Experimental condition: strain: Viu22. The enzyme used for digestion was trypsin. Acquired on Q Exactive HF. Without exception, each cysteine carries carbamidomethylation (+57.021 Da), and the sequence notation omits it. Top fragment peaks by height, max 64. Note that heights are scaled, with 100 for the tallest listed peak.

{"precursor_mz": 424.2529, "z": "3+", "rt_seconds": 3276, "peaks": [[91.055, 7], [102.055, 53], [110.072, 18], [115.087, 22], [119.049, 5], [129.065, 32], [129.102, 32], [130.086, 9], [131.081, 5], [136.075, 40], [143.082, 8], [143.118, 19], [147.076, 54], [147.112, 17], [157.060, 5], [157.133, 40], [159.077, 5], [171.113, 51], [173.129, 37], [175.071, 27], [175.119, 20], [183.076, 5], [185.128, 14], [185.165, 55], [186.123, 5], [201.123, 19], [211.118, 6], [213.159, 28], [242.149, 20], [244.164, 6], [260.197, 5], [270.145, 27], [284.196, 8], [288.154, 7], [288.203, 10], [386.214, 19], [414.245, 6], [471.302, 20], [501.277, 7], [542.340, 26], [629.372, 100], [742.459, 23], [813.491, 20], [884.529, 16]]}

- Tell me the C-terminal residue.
  Lysine [K].

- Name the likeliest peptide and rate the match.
  SSLVAAISAARPK
Estimated confidence: confident, 99%

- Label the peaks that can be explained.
  y1-H2O (129.10) | y1-NH3 (130.09) | a2 (147.08) | y1 (147.11) | b2-H2O (157.06) | b2 (175.07) | int VAA (242.15) | y2 (244.16) | b3-H2O (270.15) | int LVA (284.20) | b3 (288.15) | int SAAR (386.21) | y4 (471.30) | y5 (542.34) | y6 (629.37) | y7 (742.46) | y8 (813.49) | y9 (884.53)